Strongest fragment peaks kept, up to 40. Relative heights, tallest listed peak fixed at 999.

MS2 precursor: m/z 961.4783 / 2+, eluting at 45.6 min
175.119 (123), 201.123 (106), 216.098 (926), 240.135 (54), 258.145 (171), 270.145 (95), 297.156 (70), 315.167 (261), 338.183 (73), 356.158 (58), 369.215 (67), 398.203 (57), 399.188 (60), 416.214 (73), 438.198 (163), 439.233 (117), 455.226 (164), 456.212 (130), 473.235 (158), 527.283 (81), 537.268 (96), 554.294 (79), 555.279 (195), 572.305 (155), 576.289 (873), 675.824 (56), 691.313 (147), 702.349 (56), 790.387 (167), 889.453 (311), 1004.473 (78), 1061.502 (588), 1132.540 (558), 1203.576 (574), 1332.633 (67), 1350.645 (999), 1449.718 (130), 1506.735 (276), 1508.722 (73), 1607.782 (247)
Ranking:
1. TNVTGVFAAGDVVDHTYR (confidence 0.98)
Calculated mass: 1920.9330 Da
Precursor error: +4.7 ppm
Explained intensity: 93%
Backbone bonds with an ion: 16 of 17
Residues the ladder does not order: T1-N2
Fragment ions:
y1	175.119
int VT	201.123
b2	216.098
int VTG-H2O	240.135
int VTG	258.145
b3-H2O	297.156
b3	315.167
y2	338.183
b4-H2O	398.203
b4-NH3	399.188
b4	416.214
y3	439.233
b5-H2O	455.226
b5-NH3	456.212
b5	473.235
b6-H2O	554.294
b6-NH3	555.279
b6	572.305
y4	576.289
y12++	675.824
y5	691.313
b7-NH3	702.349
y6	790.387
y7	889.453
y8	1004.473
y9	1061.502
y10	1132.540
y11	1203.576
y12-H2O	1332.633
y12	1350.645
y13	1449.718
y14	1506.735
y15	1607.782

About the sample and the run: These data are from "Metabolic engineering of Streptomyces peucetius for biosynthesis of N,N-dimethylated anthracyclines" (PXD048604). Sample: Streptomyces peucetius subsp. caesius. Digest: trypsin. MS/MS on Q Exactive HF, fragmentation by HCD.